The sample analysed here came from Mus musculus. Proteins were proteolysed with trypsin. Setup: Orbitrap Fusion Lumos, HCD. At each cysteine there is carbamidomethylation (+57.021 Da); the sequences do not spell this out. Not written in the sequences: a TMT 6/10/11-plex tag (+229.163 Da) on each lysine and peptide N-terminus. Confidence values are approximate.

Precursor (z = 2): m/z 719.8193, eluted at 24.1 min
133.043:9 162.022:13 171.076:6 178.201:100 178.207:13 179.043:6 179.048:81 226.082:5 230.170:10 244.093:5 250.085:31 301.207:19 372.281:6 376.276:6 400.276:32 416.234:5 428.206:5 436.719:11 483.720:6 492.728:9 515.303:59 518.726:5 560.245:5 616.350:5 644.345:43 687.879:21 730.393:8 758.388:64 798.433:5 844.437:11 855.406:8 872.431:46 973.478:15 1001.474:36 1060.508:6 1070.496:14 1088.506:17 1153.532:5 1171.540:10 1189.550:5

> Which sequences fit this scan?
AVDENNESTAC
Match confidence: secure
Other candidates: none found

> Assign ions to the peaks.
179.048 y1 | 250.085 y2 | 301.207 b1 | 400.276 b2 | 515.303 b3 | 644.345 b4 | 758.388 b5 | 872.431 b6 | 1001.474 b7 | 1088.506 b8 | 1189.550 b9 | 855.406 b6-17 | 1070.496 b8-18 | 1171.540 b9-18 | 372.281 a2 | 616.350 a4 | 730.393 a5 | 844.437 a6 | 973.478 a7 | 1060.508 a8 | 226.082 EN-18 internal | 244.093 EN internal | 133.043 imm C(cam) | 230.170 cleaved tag